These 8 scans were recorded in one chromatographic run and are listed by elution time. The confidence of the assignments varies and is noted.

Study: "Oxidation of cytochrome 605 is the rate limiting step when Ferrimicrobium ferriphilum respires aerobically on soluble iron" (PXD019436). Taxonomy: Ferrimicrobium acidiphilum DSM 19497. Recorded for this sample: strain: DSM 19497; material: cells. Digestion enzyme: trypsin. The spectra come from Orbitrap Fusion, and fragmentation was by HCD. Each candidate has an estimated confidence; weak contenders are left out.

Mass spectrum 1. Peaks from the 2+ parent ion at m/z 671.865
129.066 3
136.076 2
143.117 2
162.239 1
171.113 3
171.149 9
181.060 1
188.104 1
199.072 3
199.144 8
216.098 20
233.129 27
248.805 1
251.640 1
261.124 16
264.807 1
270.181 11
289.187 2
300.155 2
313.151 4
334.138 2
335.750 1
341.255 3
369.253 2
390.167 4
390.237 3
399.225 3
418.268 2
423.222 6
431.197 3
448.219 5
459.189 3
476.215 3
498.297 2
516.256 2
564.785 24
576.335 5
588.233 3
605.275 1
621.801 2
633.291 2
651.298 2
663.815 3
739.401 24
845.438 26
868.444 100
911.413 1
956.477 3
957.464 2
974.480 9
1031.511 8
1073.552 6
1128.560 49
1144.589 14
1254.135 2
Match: VVAVEPQSN[Deamidated]GITK
Posterior probability: 0.65
Competing matches: VVAVEPQ[Deamidated]SNGITK (prob. 0.15)
Ions assigned under the best match:
  418.268 y4
  845.438 y8
  423.222 y8(2+)
  974.480 y9
  1073.552 y10
  1144.589 y11
  199.144 b2
  270.181 b3
  369.253 b4
  498.297 b5
  956.477 y9-H2O
  957.464 y9-NH3
  171.149 a2
  341.255 a4
  300.155 int. AVE
  313.151 int. PQS
  399.225 int. VAVE

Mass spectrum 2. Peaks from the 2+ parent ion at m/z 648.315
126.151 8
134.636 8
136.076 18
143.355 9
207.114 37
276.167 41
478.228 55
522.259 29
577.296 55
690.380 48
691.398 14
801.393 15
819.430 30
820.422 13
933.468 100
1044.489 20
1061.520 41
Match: AYQNQ[Deamidated]LVSDTR
Posterior probability: 0.95
Ions assigned:
  276.167 y2
  478.228 y4
  577.296 y5
  690.380 y6
  819.430 y7
  933.468 y8
  1061.520 y9
  1044.489 y9-NH3
  522.259 y9-H2O(2+)
  207.114 a2
  136.076 imm(Y)

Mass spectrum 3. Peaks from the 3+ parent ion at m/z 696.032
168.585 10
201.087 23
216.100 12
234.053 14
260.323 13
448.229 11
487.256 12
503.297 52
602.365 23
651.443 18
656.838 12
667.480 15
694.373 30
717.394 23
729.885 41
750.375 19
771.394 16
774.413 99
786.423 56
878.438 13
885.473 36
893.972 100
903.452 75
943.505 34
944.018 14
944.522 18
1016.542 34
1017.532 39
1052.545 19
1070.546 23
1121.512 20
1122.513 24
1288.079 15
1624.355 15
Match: EAVSQLADKQLEGDVATGVR
Posterior probability: 0.99
Ions assigned:
  503.297 y5
  602.365 y6
  717.394 y7
  774.413 y8
  903.452 y9
  1016.542 y10
  694.373 y13(2+)
  729.885 y14(2+)
  786.423 y15(2+)
  893.972 y17(2+)
  943.505 y18(2+)
  201.087 b2
  1070.546 b10
  656.838 b12(2+)
  878.438 b17(2+)
  1052.545 b10-H2O
  216.100 int. SQ

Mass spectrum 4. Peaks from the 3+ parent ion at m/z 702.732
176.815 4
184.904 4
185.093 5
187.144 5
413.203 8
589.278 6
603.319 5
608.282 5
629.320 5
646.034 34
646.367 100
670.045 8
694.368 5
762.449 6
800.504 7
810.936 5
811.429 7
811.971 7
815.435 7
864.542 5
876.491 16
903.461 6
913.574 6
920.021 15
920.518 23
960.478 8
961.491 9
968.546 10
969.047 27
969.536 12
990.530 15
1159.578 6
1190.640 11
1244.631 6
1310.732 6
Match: VAPSEVVNPGDKIEALVLQK
Posterior probability: 0.90
Ions assigned:
  800.504 y7
  913.574 y8
  762.449 y14(2+)
  811.971 y15(2+)
  876.491 y16(2+)
  920.021 y17(2+)
  968.546 y18(2+)
  646.034 y18(3+)
  920.518 y17(2+) isotope

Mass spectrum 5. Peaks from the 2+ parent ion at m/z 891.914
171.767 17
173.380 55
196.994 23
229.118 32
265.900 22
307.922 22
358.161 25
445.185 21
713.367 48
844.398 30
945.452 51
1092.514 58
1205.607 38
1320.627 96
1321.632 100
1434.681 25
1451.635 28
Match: ARDIAADMTFLDLEDS
Posterior probability: 0.90
Ions assigned:
  713.367 b7
  844.398 b8
  945.452 b9
  1092.514 b10
  1205.607 b11
  1320.627 b12
  445.185 y4-H2O
  229.118 int. DI
  358.161 int. DLE
  1321.632 b12 isotope

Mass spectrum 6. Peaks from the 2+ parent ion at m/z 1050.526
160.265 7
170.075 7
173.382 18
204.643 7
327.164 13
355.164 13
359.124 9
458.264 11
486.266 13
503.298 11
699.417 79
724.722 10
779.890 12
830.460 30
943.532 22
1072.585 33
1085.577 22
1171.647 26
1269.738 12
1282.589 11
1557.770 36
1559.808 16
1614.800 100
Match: N[Deamidated]GSLLGPC[Carbamidomethyl]EVELMPVASLGR
Posterior probability: 0.90
Ions assigned:
  503.298 y5
  699.417 y7
  830.460 y8
  943.532 y9
  1072.585 y10
  1171.647 y11
  1557.770 y14
  1614.800 y15
  486.266 b5
  355.164 b4-H2O
  458.264 a5

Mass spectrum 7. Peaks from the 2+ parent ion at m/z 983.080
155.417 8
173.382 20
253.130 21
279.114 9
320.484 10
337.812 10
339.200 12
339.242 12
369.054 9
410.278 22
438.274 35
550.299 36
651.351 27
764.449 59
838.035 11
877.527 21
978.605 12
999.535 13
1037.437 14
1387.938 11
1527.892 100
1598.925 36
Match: GPIVAPQLQAIILTPLSPH
Posterior probability: 0.90
Ions assigned:
  253.130 y2
  550.299 y5
  651.351 y6
  877.527 y8
  1527.892 y14
  764.449 y14(2+)
  1598.925 y15
  438.274 b5
  410.278 a5

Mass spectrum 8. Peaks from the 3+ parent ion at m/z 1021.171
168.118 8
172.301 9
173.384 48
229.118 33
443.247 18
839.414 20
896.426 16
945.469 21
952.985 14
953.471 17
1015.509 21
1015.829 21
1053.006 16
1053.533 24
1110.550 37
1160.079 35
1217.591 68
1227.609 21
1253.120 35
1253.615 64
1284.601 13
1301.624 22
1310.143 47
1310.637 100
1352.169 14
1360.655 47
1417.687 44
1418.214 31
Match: VELTNADVDTVIDSIREQ[Deamidated]MATLNEVER
Posterior probability: 0.45
Competing matches: VELTNADVDTVIDSIREQMATLN[Deamidated]EVER (prob. 0.35)
Ions assigned under the best match:
  896.426 y15(2+)
  952.985 y16(2+)
  1110.550 y19(2+)
  1160.079 y20(2+)
  1217.591 y21(2+)
  1253.120 y22(2+)
  1310.143 y23(2+)
  1360.655 y24(2+)
  229.118 b2
  443.247 b4
  1301.624 y23-NH3(2+)
  1352.169 y24-NH3(2+)
  1253.615 b12-NH3
  1015.509 precursor-NH3(3+)
  1310.637 y23(2+) isotope